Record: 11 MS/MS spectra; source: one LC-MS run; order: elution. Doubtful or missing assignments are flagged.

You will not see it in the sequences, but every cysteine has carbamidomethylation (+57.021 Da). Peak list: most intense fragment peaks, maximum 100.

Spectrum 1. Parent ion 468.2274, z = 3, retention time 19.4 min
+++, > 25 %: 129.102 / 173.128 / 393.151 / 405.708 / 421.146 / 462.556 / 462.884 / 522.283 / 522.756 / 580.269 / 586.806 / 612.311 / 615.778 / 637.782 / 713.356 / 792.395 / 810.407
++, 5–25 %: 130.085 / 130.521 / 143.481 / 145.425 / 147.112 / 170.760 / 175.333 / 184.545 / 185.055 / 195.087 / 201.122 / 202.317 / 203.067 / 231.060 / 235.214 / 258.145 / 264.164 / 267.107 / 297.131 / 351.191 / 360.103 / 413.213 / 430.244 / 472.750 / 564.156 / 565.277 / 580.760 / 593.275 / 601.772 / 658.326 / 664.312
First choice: SLS[-18.0106]EGHPTAQHEK
Confidence: 60%
Close rivals: SLSE[-18.0106]GHPTAQHEK, 30%; another sequence or form, 10%
The peaks do not settle the modification site.
Species: Homo sapiens
Fragment annotation (first sequence):
| m/z | ion |
|---|---|
| 129.102 | y1-H2O |
| 130.085 | y1-NH3 |
| 147.112 | y1 |
| 173.128 | a2 |
| 201.122 | b2 |
| 258.145 | y2-H2O |
| 393.151 | int(S[-18.0106]EGH) |
| 405.708 | y7²⁺ |
| 413.213 | y3 |
| 462.556 | p-NH3³⁺ |
| 612.311 | y5 |
| 658.326 | y12²⁺ |
| 713.356 | y6 |
| 792.395 | y7-H2O |
| 810.407 | y7 |

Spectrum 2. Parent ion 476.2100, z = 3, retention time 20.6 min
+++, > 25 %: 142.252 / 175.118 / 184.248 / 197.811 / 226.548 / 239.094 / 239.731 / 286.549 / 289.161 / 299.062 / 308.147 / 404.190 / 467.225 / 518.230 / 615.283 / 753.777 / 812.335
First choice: SIHETEDPNDNR
Confidence: 99%
Formula: C56H87N19O25; Error: -2.7 ppm; Species: Homo sapiens; Termini: one end was not made by the enzyme
Fragment annotation:
| m/z | ion |
|---|---|
| 175.118 | y1 |
| 289.161 | y2 |
| 308.147 | y5²⁺ |
| 404.190 | y3 |
| 467.225 | b4 |
| 518.230 | y4 |
| 615.283 | y5 |
| 812.335 | b7 |

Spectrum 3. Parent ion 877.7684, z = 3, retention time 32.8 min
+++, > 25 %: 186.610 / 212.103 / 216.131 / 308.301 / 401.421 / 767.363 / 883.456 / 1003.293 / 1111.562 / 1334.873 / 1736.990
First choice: unknown

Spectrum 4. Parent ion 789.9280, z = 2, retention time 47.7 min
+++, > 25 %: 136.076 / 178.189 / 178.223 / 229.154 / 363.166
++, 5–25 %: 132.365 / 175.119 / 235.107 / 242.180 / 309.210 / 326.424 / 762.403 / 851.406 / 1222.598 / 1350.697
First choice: YAQVKPDGTYVKPL
Confidence: 90%
Formula: C74H115N17O21; Error: -2.5 ppm; Species: Homo sapiens; Termini: one end was not made by the enzyme
Fragment annotation:
| m/z | ion |
|---|---|
| 136.076 | imm Y |
| 229.154 | y2 |
| 235.107 | b2 |
| 363.166 | b3 |
| 1222.598 | b11 |
| 1350.697 | b12 |

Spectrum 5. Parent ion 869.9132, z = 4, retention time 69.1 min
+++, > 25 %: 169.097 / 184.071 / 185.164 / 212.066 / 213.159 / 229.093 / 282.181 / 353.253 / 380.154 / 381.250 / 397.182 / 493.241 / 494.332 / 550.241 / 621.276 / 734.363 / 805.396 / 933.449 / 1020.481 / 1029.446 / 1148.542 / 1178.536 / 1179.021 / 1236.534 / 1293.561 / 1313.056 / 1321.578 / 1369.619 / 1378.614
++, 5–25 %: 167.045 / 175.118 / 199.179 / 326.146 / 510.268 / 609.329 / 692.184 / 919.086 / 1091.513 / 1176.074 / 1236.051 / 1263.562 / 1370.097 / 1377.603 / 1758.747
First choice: NNPAIVIIGNN[+0.9840]GQIHYDHQNDGASQALASCQR
Confidence: 80%
Close rivals: NNPAIVIIGNNGQIHYDHQN[+0.9840]DGASQALASCQR, 5%
The peaks do not settle the modification site.
Species: Homo sapiens
Fragment annotation (first sequence):
| m/z | ion |
|---|---|
| 169.097 | int(PA) |
| 175.118 | y1 |
| 185.164 | int(IV-CO) |
| 212.066 | b2-NH3 |
| 213.159 | int(IV) |
| 229.093 | b2 |
| 282.181 | int(PAI) |
| 326.146 | b3 |
| 380.154 | b4-NH3 |
| 381.250 | int(PAIV) |
| 397.182 | b4 |
| 493.241 | b5-NH3 |
| 494.332 | int(PAIVI) |
| 510.268 | b5 |
| 550.241 | y4 |
| 609.329 | b6 |
| 621.276 | y5 |
| 734.363 | y6 |
| 805.396 | y7 |
| 919.086 | y25³⁺ |
| 933.449 | y8 |
| 1020.481 | y9 |
| 1029.446 | y18²⁺ |
| 1091.513 | y10 |
| 1148.542 | y11 |
| 1178.536 | y21²⁺ |
| 1236.051 | y22²⁺ |
| 1263.562 | y12 |
| 1313.056 | y24-NH3²⁺ |
| 1321.578 | y24²⁺ |
| 1369.619 | y25-NH3²⁺ |
| 1377.603 | y13 |

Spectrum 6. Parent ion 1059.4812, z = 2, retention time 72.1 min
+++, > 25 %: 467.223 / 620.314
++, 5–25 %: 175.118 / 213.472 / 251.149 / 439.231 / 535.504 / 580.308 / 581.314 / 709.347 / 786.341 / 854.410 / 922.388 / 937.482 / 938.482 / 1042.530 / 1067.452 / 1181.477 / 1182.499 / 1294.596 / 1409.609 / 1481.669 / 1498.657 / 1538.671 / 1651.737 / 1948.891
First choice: LAHEDAE[-18.0106]CEKLMELYER
Confidence: 15%
Close rivals: LAHEDAECE[-18.0106]KLMELYER, 15%; LAHED[-18.0106]AECEKLMELYER, 5%; another sequence or form, 65%
The peaks do not settle the modification site.
Fragment annotation (first sequence):
| m/z | ion |
|---|---|
| 175.118 | y1 |
| 467.223 | y3 |
| 580.308 | y4 |
| 709.347 | y5 |
| 1409.609 | b12 |
| 1481.669 | y11 |
| 1538.671 | b13 |
| 1651.737 | b14 |

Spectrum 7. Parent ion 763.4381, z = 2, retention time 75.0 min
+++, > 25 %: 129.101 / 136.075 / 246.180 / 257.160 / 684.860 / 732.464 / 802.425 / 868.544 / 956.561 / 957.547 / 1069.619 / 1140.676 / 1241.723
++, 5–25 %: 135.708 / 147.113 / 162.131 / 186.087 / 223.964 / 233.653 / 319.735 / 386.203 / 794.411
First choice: GAGVTALSHPLLYVK
Confidence: 99%
Formula: C71H116N18O19; Error: -3.1 ppm; Species: Homo sapiens; Termini: one end was not made by the enzyme
Fragment annotation:
| m/z | ion |
|---|---|
| 129.101 | y1-H2O |
| 136.075 | imm Y |
| 147.113 | y1 |
| 186.087 | b3 |
| 246.180 | y2 |
| 386.203 | b5 |
| 732.464 | y6 |
| 794.411 | b9 |
| 956.561 | y8 |
| 1140.676 | y10 |
| 1241.723 | y11 |

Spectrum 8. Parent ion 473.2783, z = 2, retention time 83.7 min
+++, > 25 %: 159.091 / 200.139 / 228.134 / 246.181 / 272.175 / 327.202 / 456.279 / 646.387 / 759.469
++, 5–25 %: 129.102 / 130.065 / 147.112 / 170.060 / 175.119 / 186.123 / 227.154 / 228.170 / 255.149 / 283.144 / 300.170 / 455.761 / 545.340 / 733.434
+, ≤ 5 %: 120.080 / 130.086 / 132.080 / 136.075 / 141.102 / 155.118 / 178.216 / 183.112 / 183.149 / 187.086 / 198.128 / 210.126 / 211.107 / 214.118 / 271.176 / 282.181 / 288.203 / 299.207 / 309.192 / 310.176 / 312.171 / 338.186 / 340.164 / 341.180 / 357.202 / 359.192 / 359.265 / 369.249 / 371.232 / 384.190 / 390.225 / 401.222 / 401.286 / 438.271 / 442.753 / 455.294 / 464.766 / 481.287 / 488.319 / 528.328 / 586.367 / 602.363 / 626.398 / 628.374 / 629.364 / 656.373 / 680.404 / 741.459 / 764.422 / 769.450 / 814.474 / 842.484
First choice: WLTGSLLR
Confidence: 99%
Formula: C44H72N12O11; Error: -2.4 ppm; Species: Homo sapiens; Termini: one end was not made by the enzyme
Fragment annotation:
| m/z | ion |
|---|---|
| 159.091 | imm W |
| 175.119 | y1 |
| 271.176 | y2-NH3 |
| 272.175 | a2 |
| 288.203 | y2 |
| 300.170 | b2 |
| 359.192 | int(LTGS) |
| 371.232 | y7-H2O²⁺ |
| 401.222 | b3 |
| 401.286 | y3 |
| 464.766 | p-NH3²⁺ |
| 488.319 | y4 |
| 545.340 | y5 |
| 628.374 | y6-H2O |
| 629.364 | y6-NH3 |
| 646.387 | y6 |
| 741.459 | y7-H2O |
| 759.469 | y7 |

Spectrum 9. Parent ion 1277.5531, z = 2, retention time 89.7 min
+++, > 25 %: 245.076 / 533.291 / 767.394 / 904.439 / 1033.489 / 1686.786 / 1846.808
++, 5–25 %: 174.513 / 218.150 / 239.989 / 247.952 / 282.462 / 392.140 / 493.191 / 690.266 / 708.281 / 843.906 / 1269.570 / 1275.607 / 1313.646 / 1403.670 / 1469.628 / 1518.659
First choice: unassigned

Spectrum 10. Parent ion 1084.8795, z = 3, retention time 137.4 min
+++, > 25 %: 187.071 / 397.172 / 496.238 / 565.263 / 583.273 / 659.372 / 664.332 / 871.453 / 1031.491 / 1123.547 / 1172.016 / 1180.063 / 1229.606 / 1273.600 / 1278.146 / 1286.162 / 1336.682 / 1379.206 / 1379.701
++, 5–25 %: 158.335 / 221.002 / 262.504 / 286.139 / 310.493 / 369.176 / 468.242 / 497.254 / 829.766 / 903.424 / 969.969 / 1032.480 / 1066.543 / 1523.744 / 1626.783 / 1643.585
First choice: EVGE[-18.0106]VSVLVNNAGVVSGHHLLECPDELIER
Confidence: 20%
Close rivals: EVGEVS[-18.0106]VLVNNAGVVSGHHLLECPDELIER, 15%; another sequence or form, 65%
The peaks do not settle the modification site.
Fragment annotation (first sequence):
| m/z | ion |
|---|---|
| 286.139 | b3 |
| 369.176 | a4 |
| 397.172 | b4 |
| 468.242 | a5 |
| 496.238 | b5 |
| 565.263 | b6-H2O |
| 583.273 | b6 |
| 659.372 | y5 |
| 664.332 | b7-H2O |
| 871.453 | y7 |
| 1031.491 | y8 |
| 1180.063 | y21²⁺ |
| 1229.606 | y22²⁺ |
| 1273.600 | y10 |
| 1286.162 | y23²⁺ |
| 1379.206 | y25²⁺ |
| 1379.701 | y25²⁺+i |
| 1523.744 | y12 |

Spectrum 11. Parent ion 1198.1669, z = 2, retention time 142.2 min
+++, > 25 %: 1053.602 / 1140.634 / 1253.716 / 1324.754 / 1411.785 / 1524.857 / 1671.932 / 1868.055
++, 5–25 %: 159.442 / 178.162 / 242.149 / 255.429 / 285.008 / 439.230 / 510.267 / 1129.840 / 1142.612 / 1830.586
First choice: GLAAAGSPVFLSALSPLGQQLLER
Confidence: 90%
Formula: C108H179N29O32; Error: -3.3 ppm; Species: Homo sapiens; Termini: one end was not made by the enzyme
Fragment annotation:
| m/z | ion |
|---|---|
| 242.149 | b3 |
| 510.267 | b7-H2O |
| 1053.602 | y9 |
| 1140.634 | y10 |
| 1142.612 | b13 |
| 1253.716 | y11 |
| 1324.754 | y12 |
| 1411.785 | y13 |
| 1524.857 | y14 |
| 1671.932 | y15 |
| 1868.055 | y17 |

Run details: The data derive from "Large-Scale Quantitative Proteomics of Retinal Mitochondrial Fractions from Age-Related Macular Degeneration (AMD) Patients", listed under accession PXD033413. Organism(s): Homo sapiens. The sample: material: retinal pigment epithelium, organelle-enriched fraction; clinical group: no AMD (Minnesota Grading System stage 1). The digesting enzyme was trypsin. Instrument of acquisition: Orbitrap Fusion Lumos.